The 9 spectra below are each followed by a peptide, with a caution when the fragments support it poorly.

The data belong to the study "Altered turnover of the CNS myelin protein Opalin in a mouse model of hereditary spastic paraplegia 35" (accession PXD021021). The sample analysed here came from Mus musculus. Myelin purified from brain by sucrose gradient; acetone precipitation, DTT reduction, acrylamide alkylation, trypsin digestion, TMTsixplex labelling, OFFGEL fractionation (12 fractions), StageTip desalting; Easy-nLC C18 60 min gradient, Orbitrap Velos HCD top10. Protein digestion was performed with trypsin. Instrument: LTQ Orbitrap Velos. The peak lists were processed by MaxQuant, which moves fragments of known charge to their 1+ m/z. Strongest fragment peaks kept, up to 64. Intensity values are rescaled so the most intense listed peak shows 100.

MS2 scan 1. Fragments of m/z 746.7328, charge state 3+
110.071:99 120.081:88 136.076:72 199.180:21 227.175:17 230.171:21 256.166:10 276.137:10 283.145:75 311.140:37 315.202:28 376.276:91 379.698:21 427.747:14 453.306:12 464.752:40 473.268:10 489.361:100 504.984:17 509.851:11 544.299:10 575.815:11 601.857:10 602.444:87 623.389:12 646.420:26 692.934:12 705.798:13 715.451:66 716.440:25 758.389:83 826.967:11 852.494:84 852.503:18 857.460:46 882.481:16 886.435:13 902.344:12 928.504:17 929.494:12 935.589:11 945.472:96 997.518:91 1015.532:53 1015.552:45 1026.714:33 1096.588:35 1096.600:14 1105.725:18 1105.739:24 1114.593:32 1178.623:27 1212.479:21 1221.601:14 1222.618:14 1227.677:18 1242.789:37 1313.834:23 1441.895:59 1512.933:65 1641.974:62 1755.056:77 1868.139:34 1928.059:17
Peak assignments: y1 +K[+229.1629] (376.276) | y2 +I (489.361) | y3 +L (602.444) | y7 (1026.714) | y12^2 (826.967) | y14 +FQ (1928.059) | b2 +FY (311.140) | b9 (1212.479) | b11^2 +PT (705.798) | y13-NH3^2 (882.481) | a2 (283.145) | H immonium (110.071) | F immonium (120.081) | Y immonium (136.076) | tag ion (230.171)
Peptide call: FYFQC[+71.0371]EGHEPTLLLIK[+229.1629] 90%
Matched intensity: 34% | Protein's organism: Mus musculus | Stretches of unproven order: F1-Y2, F3-Q4, C5-E9, P10-T11

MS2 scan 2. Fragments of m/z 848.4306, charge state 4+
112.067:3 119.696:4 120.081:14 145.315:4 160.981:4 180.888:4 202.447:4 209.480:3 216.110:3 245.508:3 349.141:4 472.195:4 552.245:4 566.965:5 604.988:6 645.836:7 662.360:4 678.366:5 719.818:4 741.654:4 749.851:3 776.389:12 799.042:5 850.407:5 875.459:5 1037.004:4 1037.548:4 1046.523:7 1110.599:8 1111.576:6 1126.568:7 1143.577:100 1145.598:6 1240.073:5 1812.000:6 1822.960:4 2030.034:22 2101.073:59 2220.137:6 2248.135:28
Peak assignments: y7 (776.389) | y8 +V (875.459) | y10 +GN (1046.523) | y11 +P (1143.577) | b12 (2030.034) | b13 +A (2101.073) | b14 +F (2248.135) | a14 (2220.137) | F immonium (120.081)
Peptide call: [+229.1629]-NW[+31.9898]K[+229.1629]PYHQDGNIWAFPGNVNSDSVVR 20%; [+229.1629]-NWK[+229.1629]PYHQDGNIW[+31.9898]AFPGNVNSDSVVR 15%
Localization is not certain.

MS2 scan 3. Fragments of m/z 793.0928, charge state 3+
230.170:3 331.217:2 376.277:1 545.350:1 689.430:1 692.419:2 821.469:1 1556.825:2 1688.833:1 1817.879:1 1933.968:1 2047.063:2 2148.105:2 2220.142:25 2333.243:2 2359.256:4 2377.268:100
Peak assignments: y1 +K[+229.1629] (376.277) | y4 +ELA (689.430) | y11 (1556.825) | y14 +TFE (1933.968) | y15 +I (2047.063) | b1 +[+229.1629]-T (331.217) | b3 +IT (545.350) | b4 +F (692.419) | b5 +E (821.469) | b12 (1688.833) | b13 +E (1817.879) | precursor (2377.268) | tag ion (230.170)
Peptide call: [+229.1629]-TITFEQFQEALEELAK[+229.1629] with a sodium ion in place of a proton (+21.982 Da) (unlocalised) 40%

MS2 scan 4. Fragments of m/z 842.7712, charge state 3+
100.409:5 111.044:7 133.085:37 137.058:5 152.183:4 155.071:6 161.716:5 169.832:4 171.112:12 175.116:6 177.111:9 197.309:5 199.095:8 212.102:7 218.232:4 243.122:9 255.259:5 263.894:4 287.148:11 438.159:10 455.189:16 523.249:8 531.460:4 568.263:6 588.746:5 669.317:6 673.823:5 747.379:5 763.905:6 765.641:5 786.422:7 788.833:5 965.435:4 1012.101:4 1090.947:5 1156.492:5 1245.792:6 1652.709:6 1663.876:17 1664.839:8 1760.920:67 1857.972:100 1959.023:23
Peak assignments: y1 +R (175.116) | y11 (1663.876) | y12 +P (1760.920) | y13 +P (1857.972) | y14 +T (1959.023) | b5 (455.189) | b6 +L (568.263) | b7 +T (669.317) | b5-NH3 (438.159) | internal-PN (212.102)
Peptide call: DGPNALTPPPTTPEWVK[+229.1629]FC[+71.0371]R 90%
Matched intensity: 53% | Stretches of unproven order: D1-A5, P10-C19

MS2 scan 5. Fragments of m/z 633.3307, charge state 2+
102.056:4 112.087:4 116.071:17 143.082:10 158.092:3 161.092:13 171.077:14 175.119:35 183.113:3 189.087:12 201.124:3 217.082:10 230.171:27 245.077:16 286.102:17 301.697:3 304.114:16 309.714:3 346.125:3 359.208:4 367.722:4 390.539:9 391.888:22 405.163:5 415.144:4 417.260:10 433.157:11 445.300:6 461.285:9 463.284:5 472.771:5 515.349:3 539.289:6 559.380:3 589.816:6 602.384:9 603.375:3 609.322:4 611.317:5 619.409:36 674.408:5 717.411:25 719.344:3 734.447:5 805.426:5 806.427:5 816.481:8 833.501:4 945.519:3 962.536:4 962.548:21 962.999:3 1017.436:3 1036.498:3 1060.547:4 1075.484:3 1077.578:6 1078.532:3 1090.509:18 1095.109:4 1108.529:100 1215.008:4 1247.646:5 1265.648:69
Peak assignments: y1 +R (175.119) | y3 +SK[+229.1629] (619.409) | y4^2 +D (367.722) | y5 +V (833.501) | y5^2 (417.260) | y6 +E (962.548) | y7 +D (1077.578) | y7^2 (539.289) | y8^2 +T (589.816) | b2 +ST (189.087) | b3 +D (304.114) | b4 +E (433.157) | y1-NH3 (158.092) | y2-NH3 (515.349) | y3-NH3 (602.384) | y4-NH3 (717.411) | y4-NH3^2 (359.208) | y5-NH3 (816.481) | y6-NH3 (945.519) | y6-H2O^2 (472.771) | y7-NH3 (1060.547) | b2-H2O (171.077) | b3-H2O (286.102) | b4-H2O (415.144) | a2 (161.092) | a4 (405.163) | precursor (1265.648) | internal-TD (217.082) | internal-DE (245.077) | internal-TDE (346.125) | internal-SK[+229.1629] (445.300) | E immonium (102.056) | R-NH3 immonium (112.087) | tag ion (230.171)
Peptide call: STDEVDSK[+229.1629]R 99%
Matched intensity: 61% | Protein's organism: Mus musculus | Stretches of unproven order: S7-K8

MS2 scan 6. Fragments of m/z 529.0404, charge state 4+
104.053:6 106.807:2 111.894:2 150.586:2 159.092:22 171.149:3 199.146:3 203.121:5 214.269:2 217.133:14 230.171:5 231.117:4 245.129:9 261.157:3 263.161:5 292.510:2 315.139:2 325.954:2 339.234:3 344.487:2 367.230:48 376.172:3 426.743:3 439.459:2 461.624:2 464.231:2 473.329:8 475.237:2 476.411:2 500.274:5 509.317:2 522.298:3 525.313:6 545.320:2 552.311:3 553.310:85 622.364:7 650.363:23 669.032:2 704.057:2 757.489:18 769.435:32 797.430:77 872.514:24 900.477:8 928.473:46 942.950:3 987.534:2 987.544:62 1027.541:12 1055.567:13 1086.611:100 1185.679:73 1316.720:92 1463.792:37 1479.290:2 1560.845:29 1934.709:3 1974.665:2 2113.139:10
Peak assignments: y2 +PK[+229.1629] (473.329) | y5 +AGR (757.489) | y6 +D (872.514) | y7 +N[+0.9840] (987.544) | y8 +V (1086.611) | y9 +V (1185.679) | y10 +M (1316.720) | y11 +F (1463.792) | y12 +P (1560.845) | b1 +[+229.1629]-H (367.230) | b2 +W (553.310) | b3 +P (650.363) | b4 +F (797.430) | b5 +M (928.473) | b6 +V (1027.541) | a1 (339.234) | a2 (525.313) | a3 (622.364) | a4 (769.435) | a5 (900.477) | precursor (2113.139) | internal-VV-CO (171.149) | internal-VV (199.146) | internal-MV-CO (203.121) | internal-PF-CO (217.133) | internal-MV (231.117) | internal-PF (245.129) | internal-PFM (376.172) | internal-PFMV (475.237) | M immonium (104.053) | W immonium (159.092) | tag ion (230.171)
Peptide call: [+229.1629]-HWPFMVVN[+0.9840]DAGRPK[+229.1629] 99%
Matched intensity: 92% | Protein's organism: Mus musculus | Stretches of unproven order: A10-R12, P13-K14

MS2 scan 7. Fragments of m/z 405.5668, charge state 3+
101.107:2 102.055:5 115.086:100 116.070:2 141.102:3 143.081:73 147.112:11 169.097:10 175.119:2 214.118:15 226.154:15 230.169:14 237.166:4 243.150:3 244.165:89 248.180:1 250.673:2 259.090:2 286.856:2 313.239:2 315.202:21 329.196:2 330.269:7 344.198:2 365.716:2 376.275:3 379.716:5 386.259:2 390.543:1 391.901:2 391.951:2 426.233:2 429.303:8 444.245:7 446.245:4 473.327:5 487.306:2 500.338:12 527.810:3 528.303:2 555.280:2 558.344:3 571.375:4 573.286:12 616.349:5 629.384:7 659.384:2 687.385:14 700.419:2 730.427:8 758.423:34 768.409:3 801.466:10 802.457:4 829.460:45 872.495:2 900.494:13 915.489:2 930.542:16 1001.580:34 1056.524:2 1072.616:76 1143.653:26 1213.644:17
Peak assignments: none made
Peptide call: unassigned

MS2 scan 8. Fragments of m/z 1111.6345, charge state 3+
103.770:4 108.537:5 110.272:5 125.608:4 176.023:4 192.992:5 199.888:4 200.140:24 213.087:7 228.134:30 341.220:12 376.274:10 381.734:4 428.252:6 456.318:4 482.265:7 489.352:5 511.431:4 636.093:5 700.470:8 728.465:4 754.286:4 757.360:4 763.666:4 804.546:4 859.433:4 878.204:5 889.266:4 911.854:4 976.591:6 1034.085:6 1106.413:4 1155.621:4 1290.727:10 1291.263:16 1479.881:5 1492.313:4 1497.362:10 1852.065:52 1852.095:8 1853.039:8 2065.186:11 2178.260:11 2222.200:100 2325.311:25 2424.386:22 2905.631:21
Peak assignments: y1 +K[+229.1629] (376.274) | y2 +I (489.352) | y12 (1852.065) | y14 +NV (2065.186) | y15 +L (2178.260) | y16 +F (2325.311) | y17 +V (2424.386) | y19^2 +GV (1290.727) | y22 +PDL (2905.631) | b2 +NL (228.134) | b3 +I (341.220) | b4 +S (428.252) | b11 (1155.621) | a2 (200.140) | internal-PD (213.087)
Peptide call: NLISPDLGVVFLNVPENLK[+229.1629]DPEPNIK[+229.1629] 90%
Matched intensity: 49% | Protein's organism: Mus musculus | Stretches of unproven order: N1-L2, P5-L7, G8-V9, N13-V14, P15-N24

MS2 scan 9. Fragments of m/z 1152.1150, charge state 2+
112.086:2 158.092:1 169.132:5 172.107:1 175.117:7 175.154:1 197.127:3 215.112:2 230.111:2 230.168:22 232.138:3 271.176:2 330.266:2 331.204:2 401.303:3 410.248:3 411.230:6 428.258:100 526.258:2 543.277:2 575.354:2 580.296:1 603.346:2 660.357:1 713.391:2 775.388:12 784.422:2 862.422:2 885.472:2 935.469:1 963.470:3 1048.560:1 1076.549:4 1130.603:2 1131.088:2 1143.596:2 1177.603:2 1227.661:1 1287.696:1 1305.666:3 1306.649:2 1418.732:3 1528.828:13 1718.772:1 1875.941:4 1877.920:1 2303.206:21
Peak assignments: y1 +R (175.117) | y2 +G (232.138) | y3 +V (331.204) | y4 +P (428.258) | y5 +D (543.277) | y7 +GL (713.391) | y8 +A (784.422) | y9 +T (885.472) | y12 +TQI (1227.661) | y15 +STL (1528.828) | b3 +[+229.1629]-KAC[+71.0371] (603.346) | b4 +G (660.357) | b5 +D (775.388) | b6 +S (862.422) | b7 +T (963.470) | b8 +L (1076.549) | b9 +T (1177.603) | b10 +Q (1305.666) | b11 +I (1418.732) | b16 (1875.941) | y1-NH3 (158.092) | y2-NH3 (215.112) | y4-H2O (410.248) | y4-NH3 (411.230) | y5-NH3 (526.258) | a1 (330.266) | a2 (401.303) | a3 (575.354) | a7 (935.469) | a8 (1048.560) | precursor-NH3^2 (1143.596) | precursor (2303.206) | internal-PV-CO (169.132) | internal-PV (197.127) | internal-TQ (230.111) | R-NH3 immonium (112.086) | tag ion (230.168)
Peptide call: [+229.1629]-KAC[+71.0371]GDSTLTQITAGLDPVGR 60%; K[+229.1629]AC[+71.0371]GDSTLTQITAGLDPVGR 40%
Localization is not certain.
Protein's organism: Mus musculus